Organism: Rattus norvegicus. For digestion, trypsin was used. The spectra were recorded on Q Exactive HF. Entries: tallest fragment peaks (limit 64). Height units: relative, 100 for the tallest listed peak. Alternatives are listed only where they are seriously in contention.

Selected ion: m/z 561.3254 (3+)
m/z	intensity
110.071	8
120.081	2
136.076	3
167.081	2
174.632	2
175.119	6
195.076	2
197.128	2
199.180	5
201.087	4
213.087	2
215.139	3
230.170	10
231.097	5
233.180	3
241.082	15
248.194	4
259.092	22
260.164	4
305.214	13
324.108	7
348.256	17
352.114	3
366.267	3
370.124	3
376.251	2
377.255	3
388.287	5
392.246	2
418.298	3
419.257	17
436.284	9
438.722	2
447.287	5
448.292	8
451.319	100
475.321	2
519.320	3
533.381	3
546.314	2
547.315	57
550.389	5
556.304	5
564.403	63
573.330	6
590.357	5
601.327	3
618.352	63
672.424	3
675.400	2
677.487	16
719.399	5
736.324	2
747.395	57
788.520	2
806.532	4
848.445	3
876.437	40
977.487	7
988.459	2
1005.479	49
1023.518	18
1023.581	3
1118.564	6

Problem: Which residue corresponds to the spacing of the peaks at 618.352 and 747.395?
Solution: A difference of 129.043 is observed; it matches glutamate (E), residue mass 129.043.

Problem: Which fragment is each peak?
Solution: y1 +K[TMTpro] = 451.319, y2 +I = 564.403, y3 +L = 677.487, y4 +E = 806.532, b1 +[TMTpro]-N = 419.257, b2 +Q = 547.315, b3 +A = 618.352, b4 +E = 747.395, b5 +E = 876.437, b6 +E = 1005.479, b7 +L = 1118.564, y4-H2O = 788.520, b3-NH3 = 601.327, b6-NH3 = 988.459, a2 = 519.320, a3 = 590.357, a4 = 719.399, a5 = 848.445, a6 = 977.487, internal AE = 201.087, internal EE-CO = 231.097, internal EE-H2O = 241.082, internal EE = 259.092, tag ion = 305.214

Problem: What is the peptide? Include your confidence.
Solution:
* [TMTpro]-NQAEEELIK[TMTpro] (confidence 99%)